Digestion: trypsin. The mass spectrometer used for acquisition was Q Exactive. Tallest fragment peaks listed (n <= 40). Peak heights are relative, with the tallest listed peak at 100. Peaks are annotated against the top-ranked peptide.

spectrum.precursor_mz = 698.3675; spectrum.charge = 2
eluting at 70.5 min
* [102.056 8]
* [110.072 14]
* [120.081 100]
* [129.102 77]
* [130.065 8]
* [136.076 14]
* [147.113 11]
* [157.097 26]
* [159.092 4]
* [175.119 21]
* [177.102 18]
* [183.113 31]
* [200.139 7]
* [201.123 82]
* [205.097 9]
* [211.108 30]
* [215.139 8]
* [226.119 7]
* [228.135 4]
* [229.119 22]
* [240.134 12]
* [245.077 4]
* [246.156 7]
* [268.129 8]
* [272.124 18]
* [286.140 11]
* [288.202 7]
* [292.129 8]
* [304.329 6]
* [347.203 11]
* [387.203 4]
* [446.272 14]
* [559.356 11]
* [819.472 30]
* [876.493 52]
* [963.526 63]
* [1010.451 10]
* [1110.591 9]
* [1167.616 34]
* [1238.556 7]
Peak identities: 175.119 is y1; 246.156 is y2; 347.203 is y3; 446.272 is y4; 559.356 is y5; 819.472 is y7; 876.493 is y8; 963.526 is y9; 1110.591 is y10; 1167.616 is y11; 229.119 is b2; 286.140 is b3; 211.108 is b2-H2O; 268.129 is b3-H2O; 102.056 is a1; 201.123 is a2; 129.102 is int. VG-CO; 157.097 is int. VG; 177.102 is int. GF-CO; 205.097 is int. GF; 292.129 is int. GFS; 120.081 is imm(F); 136.076 is imm(Y)
Peptide matches:
#1 EVGFSGPYLVTAR [firm]
Elemental formula: C64H98N16O19 | Calculated monoisotopic mass: 1394.7194 Da